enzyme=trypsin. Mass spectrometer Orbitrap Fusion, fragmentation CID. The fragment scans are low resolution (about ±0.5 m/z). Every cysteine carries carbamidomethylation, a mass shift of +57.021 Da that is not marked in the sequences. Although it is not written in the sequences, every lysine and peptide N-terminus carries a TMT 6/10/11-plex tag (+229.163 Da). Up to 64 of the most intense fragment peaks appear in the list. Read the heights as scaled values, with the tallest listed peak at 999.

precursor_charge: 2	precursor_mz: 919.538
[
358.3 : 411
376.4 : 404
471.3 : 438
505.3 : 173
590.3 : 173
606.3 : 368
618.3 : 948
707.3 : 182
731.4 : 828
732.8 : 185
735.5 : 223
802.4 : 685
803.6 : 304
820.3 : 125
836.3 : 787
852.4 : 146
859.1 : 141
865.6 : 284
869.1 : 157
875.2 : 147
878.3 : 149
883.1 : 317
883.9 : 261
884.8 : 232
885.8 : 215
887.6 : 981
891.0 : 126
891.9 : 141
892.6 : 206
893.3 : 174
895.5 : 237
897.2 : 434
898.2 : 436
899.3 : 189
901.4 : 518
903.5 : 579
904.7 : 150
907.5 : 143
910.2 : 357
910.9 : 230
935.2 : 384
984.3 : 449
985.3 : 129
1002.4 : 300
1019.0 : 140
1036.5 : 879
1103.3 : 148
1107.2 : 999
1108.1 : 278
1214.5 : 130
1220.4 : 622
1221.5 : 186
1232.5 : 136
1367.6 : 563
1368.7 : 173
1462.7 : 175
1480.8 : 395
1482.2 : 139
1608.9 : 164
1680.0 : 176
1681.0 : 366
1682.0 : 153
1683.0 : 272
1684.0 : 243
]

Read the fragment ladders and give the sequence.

The precursor ion at m/z 919.538 carries charge 2+, so its neutral mass is 1837.061 Da.

y series | from C-terminus | start H2O + H+ (19.018):
y1 376.4: +357.4 = K(+229.16)
y2 505.3: +128.9 = E
y3 606.3: +101.0 = T
y4 735.5: +129.2 = E
y5 836.3: +100.8 = T
y6 935.2: +98.9 = V
y7 1036.5: +101.3 = T
y8 1107.2: +70.7 = A
y9 1220.4: +113.2 = L/I
y10 1367.6: +147.2 = F
y11 1480.8: +113.2 = L/I
Gap from the last y ion to MH+: 357.3 = Q with the terminal +229.16

b ladder, starting at 1.007 for a proton, read from the N-terminus:
b2 471.3: +470.3 = a mass that would fit L/I + Q, after taking off the terminal +229.16
b3 618.3: +147.0 = F
b4 731.4: +113.1 = L/I
b5 802.4: +71.0 = A
b6 903.5: +101.1 = T
b7 1002.4: +98.9 = V
b9 1232.5: +230.1 = a mass that would fit D + D, or E + T, or M + V
b11 1462.7: +230.2 = a mass that would fit D + D, or E + T, or M + V
Whole peptide (MH+, less water) minus the last b ion: 357.4 = K(+229.16)

QLFIATVTETEK is the matched peptide, and its calculated mass is 1837.060 Da. The steps do not tell L from I, so the letters chosen there are not shown by the ladders.

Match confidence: very high, 99%
What each peak is:
| m/z | ion |
|---|---|
| 376.4 | y1 |
| 505.3 | y2 |
| 606.3 | y3 |
| 735.5 | y4 |
| 836.3 | y5 |
| 935.2 | y6 |
| 1036.5 | y7 |
| 1107.2 | y8 |
| 1220.4 | y9 |
| 1367.6 | y10 |
| 1480.8 | y11 |
| 471.3 | b2 |
| 618.3 | b3 |
| 731.4 | b4 |
| 802.4 | b5 |
| 903.5 | b6 |
| 1002.4 | b7 |
| 1232.5 | b9 |
| 1462.7 | b11 |
| 1214.5 | b9-H2O |
| 590.3 | a3 |
| 358.3 | b1 or y1-H2O |
| 910.2 | prec-H2O^2 |
| 803.6 | b5 iso1 |
| 1108.1 | y8 iso1 |
| 1221.5 | y9 iso1 |
| 1368.7 | y10 iso1 |